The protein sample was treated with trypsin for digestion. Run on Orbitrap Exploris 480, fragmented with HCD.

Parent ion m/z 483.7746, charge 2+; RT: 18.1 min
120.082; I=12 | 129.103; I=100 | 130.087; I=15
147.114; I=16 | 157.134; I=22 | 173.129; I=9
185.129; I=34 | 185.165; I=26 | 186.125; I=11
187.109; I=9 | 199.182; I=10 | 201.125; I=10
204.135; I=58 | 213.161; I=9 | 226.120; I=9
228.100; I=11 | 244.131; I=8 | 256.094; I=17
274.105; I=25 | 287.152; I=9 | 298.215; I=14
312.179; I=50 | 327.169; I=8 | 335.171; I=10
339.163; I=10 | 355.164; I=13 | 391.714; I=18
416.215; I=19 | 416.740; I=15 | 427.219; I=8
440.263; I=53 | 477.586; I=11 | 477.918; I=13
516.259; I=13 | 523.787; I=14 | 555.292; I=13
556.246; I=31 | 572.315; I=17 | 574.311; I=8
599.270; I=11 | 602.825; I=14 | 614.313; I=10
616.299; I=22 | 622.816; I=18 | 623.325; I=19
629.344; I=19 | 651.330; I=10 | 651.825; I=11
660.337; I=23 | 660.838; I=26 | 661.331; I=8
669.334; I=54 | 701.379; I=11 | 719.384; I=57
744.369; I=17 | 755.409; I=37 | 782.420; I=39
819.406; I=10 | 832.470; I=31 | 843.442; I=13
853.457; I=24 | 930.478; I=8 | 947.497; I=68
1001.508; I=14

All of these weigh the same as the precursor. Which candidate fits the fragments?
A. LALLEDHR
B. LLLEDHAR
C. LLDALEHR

It is A, LALLEDHR. Ion types: b and y; matched: 9 for A, 1 for B and 2 for C.

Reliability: confident
Ions assigned:
- y5, 669.334
- y2, 312.179
- y6, 782.420
- b2, 185.129
- y4, 556.246
- y7, 853.457
- a2, 157.134
- y6^2+, 391.714
- b3, 298.215
- y5-H2O, 651.330
- y5^2+, 335.171
Likely also present: KDGTVDIFRPDGK (3+, m/z 483.26): y1 147.114, y2 204.135, b2 244.131, y4 416.215, y5 572.315, b6 616.299, y6 719.384, y7 832.470, y8 947.497